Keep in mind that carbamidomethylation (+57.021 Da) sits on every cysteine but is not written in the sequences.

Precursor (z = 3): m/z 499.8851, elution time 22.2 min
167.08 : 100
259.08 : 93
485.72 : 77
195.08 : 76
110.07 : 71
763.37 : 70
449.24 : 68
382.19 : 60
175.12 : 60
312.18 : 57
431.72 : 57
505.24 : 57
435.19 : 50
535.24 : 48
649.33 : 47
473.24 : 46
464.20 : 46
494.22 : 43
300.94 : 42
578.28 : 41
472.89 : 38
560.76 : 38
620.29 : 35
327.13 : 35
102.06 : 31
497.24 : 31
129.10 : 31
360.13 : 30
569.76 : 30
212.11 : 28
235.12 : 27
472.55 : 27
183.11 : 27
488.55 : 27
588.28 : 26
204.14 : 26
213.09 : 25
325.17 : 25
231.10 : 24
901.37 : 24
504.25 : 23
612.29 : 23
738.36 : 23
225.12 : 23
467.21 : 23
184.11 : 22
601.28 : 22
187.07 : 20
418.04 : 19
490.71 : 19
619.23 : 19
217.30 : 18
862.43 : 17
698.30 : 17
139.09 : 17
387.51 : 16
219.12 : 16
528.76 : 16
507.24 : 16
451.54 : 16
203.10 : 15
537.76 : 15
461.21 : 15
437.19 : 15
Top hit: [Gln->pyro-Glu]-QM[Oxidation]TEM[Oxidation]VNAEHHR
Conf.: 0.99
PTMs: cyclisation to pyroglutamate on the N-terminus, oxidation on M2 and oxidation on M5
Elemental formula: C59H92N20O22S2
Calculated mass: 1496.6136 Da
Precursor error: +13.2 ppm
Backbone bonds with an ion: 10 of 11
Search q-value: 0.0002
Species: Carnobacterium maltaromaticum
Order not fixed by the main ion series: Q1-M2
Fragment assignments:
259.08: b2
195.08: b2-CH4SO
110.07: imm(H)
763.37: y6
449.24: y3
382.19: y6^2+
175.12: y1
312.18: y2
431.72: y7^2+
505.24: y8^2+
649.33: y5
473.24: y8-CH4SO^2+
578.28: y4
560.76: y9-H2O^2+
620.29: y10^2+
102.06: imm(E)
360.13: b3
569.76: y9^2+
325.17: y5^2+
225.12: y3^2+
862.43: y7
537.76: y9-CH4SO^2+

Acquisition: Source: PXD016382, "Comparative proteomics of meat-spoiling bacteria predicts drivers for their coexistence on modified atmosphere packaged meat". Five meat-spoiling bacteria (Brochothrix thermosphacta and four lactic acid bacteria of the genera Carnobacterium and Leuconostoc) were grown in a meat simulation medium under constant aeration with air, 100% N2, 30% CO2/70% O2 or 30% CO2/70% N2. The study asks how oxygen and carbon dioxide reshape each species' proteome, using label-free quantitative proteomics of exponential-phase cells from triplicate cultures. Experimental condition: material: bacterial cells; medium: meat simulation medium; time: exponential growth phase. Digestion of the proteins employed trypsin. The mass spectrometer used was Q Exactive HF-X, with HCD as the fragmentation method.